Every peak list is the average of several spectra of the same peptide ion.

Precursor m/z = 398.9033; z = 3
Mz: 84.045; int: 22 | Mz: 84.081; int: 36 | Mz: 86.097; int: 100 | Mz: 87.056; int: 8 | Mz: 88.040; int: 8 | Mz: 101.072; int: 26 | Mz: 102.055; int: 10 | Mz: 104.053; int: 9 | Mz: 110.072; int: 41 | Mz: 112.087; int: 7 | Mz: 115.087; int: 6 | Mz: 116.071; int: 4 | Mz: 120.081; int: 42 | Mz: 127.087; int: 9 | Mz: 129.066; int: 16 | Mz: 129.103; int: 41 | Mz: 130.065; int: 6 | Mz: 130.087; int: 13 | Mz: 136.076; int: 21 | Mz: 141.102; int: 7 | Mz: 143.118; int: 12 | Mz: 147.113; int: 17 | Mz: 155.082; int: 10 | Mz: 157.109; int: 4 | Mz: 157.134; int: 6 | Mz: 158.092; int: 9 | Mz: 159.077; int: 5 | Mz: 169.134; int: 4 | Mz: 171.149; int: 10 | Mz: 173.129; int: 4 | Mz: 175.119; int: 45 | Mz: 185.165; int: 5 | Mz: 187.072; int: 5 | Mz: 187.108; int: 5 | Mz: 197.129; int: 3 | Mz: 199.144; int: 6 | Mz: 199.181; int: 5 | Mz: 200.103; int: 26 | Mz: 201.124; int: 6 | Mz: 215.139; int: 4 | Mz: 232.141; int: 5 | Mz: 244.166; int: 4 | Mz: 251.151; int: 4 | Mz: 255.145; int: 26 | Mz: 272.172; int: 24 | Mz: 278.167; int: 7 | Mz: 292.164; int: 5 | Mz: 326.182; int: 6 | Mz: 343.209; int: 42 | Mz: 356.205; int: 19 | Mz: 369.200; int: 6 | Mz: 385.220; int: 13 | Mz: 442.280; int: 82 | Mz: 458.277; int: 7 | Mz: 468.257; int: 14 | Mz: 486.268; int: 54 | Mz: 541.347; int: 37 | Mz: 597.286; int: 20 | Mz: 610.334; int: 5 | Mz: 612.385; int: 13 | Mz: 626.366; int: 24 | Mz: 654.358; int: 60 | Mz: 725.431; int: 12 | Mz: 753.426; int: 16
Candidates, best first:
  RVETPAVVAPR - 0.99
Mods: none | Matched intensity: 52% | Organism: Escherichia coli
Annotation: 175.12 y(1), 272.17 y(2), 343.21 y(3), 442.28 y(4), 541.35 y(5), 612.39 y(6), 385.22 b(3), 486.27 b(4), 292.16 b(5)^2+, 654.36 b(6), 753.43 b(7), 157.11 y(1)-18, 158.09 y(1)-17, 255.15 y(2)-17, 326.18 y(3)-17, 120.08 b(2)-17^2+, 468.26 b(4)-18, 458.28 a(4), 626.37 a(6), 725.43 a(7), 171.15 internal-VV-28, 199.14 internal-VV, 84.05 imm. E-18, 102.06 imm. E, 112.09 imm. R-17

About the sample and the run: The sample is from Escherichia coli. The technique used to fragment the peptides was HCD.